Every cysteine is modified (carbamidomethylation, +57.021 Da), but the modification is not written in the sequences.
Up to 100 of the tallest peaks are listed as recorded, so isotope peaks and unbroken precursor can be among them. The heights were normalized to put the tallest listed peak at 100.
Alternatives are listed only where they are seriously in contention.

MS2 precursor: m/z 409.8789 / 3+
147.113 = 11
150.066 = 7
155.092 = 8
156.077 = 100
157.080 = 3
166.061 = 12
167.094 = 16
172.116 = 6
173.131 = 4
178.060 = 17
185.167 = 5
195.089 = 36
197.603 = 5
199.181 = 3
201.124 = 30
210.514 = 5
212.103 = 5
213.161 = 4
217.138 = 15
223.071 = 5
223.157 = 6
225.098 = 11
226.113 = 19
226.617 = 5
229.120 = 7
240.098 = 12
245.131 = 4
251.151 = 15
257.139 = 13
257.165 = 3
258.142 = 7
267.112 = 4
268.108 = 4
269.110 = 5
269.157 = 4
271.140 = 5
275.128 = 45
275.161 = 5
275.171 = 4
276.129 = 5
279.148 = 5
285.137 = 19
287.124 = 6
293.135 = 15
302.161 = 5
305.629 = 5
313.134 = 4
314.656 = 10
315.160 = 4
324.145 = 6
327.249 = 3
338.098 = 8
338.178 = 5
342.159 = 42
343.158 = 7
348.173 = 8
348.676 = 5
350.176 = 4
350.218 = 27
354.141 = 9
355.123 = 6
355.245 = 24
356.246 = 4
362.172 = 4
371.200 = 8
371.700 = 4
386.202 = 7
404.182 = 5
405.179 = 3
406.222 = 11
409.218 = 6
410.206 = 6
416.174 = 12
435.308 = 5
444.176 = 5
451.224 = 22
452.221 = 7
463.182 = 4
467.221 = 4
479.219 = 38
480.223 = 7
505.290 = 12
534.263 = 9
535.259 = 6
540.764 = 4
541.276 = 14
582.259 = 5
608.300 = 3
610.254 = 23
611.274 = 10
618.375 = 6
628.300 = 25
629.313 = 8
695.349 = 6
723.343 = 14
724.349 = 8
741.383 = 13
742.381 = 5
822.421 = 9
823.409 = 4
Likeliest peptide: GHFHMIVIHH, 0.99
Mods: none; Theoretical neutral mass: 1226.6131 Da; Precursor mass error: +1.4 ppm; Bond coverage: 8 of 9; Source protein: Semenogelin-2 (SEMG2, Q02383); Protein's organism: Homo sapiens; Neutral mass: 1226.615 Da; Specificity: one end was not made by the enzyme
Ion assignments:
156.077 → y1
157.080 → y1 iso1
167.094 → a2
195.089 → b2
275.128 → y2-H2O
276.129 → y2-H2O iso1
293.135 → y2
305.629 → b5²⁺
324.145 → b3-H2O
342.159 → b3
350.218 → int(VIH)
362.172 → b6²⁺
406.222 → y3
451.224 → a4
479.219 → b4
480.223 → b4 iso1
505.290 → y4
610.254 → b5
618.375 → y5
695.349 → a6
723.343 → b6
724.349 → b6 iso1
822.421 → b7

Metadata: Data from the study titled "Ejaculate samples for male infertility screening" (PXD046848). Sample species: Homo sapiens. The study compares the proteome of whole ejaculate with the proteomes of seminal plasma and spermatozoa separated from the same ejaculate. The aim is to judge whether ejaculate can serve as a simple specimen for protein markers of male fertility. Semen came from three healthy normozoospermic fertile donors; each fraction was measured by label-free shotgun proteomics with technical replicate injections. Recorded for this sample: material: whole ejaculate; clinical group: healthy normozoospermic fertile. The peptides come from proteins digested with trypsin. The peptides were measured on Q Exactive HF.